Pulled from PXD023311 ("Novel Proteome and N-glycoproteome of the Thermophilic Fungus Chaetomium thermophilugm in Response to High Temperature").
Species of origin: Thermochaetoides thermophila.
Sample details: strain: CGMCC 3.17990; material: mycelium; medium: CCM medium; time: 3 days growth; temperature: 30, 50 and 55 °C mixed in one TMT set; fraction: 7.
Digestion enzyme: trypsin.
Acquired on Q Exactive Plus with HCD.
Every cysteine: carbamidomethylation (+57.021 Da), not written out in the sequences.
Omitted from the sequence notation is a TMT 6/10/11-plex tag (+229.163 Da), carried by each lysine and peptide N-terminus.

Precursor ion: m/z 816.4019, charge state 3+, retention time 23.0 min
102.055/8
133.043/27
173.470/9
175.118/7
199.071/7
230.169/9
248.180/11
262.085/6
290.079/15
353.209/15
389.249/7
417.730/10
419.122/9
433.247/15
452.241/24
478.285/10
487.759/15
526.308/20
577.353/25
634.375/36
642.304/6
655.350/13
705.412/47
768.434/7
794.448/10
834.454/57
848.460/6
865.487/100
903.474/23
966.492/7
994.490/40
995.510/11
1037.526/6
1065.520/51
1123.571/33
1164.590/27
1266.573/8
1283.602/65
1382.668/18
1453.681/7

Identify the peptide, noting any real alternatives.
TFVGAECAVCEEPLEHTLR
ID confidence: firm

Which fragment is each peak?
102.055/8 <imm. E>
133.043/27 <imm. C(cam)>
173.470/9 <?>
175.118/7 <y1>
199.071/7 <?>
230.169/9 <intact tag>
248.180/11 <?>
262.085/6 <int EC-CO>
290.079/15 <int EC>
353.209/15 <?>
389.249/7 <y3>
417.730/10 <?>
419.122/9 <int CEE>
433.247/15 <y7++>
452.241/24 <?>
478.285/10 <b2>
487.759/15 <?>
526.308/20 <y4>
577.353/25 <b3>
634.375/36 <b4>
642.304/6 <y10++>
655.350/13 <y5>
705.412/47 <b5>
768.434/7 <y6>
794.448/10 <?>
834.454/57 <b6>
848.460/6 <y7-NH3>
865.487/100 <y7>
903.474/23 <?>
966.492/7 <a7>
994.490/40 <b7>
995.510/11 <?>
1037.526/6 <a8>
1065.520/51 <b8>
1123.571/33 <y9>
1164.590/27 <b9>
1266.573/8 <y10-NH3>
1283.602/65 <y10>
1382.668/18 <y11>
1453.681/7 <?>

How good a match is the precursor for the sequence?
The theoretical m/z is 816.4014, which gives an error of +0.6 ppm.

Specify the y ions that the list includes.
y1, y3, y4, y5, y6, y7, y9, y10 and y11.